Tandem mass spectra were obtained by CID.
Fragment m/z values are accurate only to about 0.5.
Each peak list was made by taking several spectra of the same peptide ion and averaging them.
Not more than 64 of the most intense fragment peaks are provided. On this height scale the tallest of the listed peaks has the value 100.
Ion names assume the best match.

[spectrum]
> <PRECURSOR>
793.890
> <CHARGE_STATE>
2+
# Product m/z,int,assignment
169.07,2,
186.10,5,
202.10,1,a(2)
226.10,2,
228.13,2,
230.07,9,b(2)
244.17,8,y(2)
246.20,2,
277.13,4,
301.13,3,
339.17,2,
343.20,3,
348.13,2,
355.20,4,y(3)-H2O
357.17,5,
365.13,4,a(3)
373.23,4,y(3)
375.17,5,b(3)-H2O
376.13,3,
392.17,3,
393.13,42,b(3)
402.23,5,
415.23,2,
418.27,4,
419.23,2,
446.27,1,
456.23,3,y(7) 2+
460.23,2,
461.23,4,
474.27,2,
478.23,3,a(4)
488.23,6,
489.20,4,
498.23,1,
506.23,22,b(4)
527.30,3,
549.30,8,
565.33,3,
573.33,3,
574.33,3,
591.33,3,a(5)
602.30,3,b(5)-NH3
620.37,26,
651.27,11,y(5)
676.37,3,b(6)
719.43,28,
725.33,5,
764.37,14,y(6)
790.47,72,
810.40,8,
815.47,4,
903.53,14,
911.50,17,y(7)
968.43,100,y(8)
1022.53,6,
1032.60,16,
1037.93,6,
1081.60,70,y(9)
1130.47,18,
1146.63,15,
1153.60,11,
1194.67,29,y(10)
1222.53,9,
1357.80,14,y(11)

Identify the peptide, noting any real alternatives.
NDYLLGFLYDEPK, probability 0.99

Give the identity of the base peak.
m/z 968.43 is y(8): the last 8 residues (GFLYDEPK), charge 1+.

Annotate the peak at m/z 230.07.
That's b(2) at m/z 230.07, in other words the first 2 residues (ND), charge 1+.

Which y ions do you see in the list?
y2, y3, y5, y6, y7, y8, y9, y10 and y11.